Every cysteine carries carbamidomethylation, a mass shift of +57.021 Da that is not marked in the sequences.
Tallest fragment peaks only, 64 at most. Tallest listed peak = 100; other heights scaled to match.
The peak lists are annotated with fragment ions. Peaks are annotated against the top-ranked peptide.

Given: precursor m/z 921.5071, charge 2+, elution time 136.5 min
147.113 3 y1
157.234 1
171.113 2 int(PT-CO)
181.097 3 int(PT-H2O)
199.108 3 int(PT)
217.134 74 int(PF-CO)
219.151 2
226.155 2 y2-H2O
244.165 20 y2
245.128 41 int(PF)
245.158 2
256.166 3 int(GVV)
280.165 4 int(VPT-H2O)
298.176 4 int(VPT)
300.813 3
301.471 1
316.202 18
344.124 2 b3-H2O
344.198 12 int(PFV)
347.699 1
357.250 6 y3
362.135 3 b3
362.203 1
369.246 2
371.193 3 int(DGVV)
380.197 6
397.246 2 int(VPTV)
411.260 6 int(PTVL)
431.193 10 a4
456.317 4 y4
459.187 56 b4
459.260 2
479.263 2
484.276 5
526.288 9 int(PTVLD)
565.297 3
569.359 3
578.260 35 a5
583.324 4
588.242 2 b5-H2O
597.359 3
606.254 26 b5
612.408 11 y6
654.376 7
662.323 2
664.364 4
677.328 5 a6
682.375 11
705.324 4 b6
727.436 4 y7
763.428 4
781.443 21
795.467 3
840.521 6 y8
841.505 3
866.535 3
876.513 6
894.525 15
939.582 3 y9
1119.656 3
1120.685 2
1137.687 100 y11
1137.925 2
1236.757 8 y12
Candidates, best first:
#1 [-17.0265]-QSYPFVPTVLDGVVLPK (99%)
Modified residues: cyclisation to pyroglutamate on the N-terminus | Mass error: +1.2 ppm | Intensity explained: 77% | Cleavages seen: 12 of 16 | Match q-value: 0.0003 | Measured neutral mass: 1841.000 Da | Order taken from the database: Q1-Y3, P7-T8, G12-V13

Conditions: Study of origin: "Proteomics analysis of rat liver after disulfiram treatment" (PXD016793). The sample originates from Rattus norvegicus. Sample conditions: strain: Sprague-Dawley; material: liver; treatment: disulfiram; dose: 100 mg/kg body weight; medium: standard diet; time: 12 weeks. The digesting enzyme was trypsin. The spectra come from Q Exactive, and fragmentation was by HCD.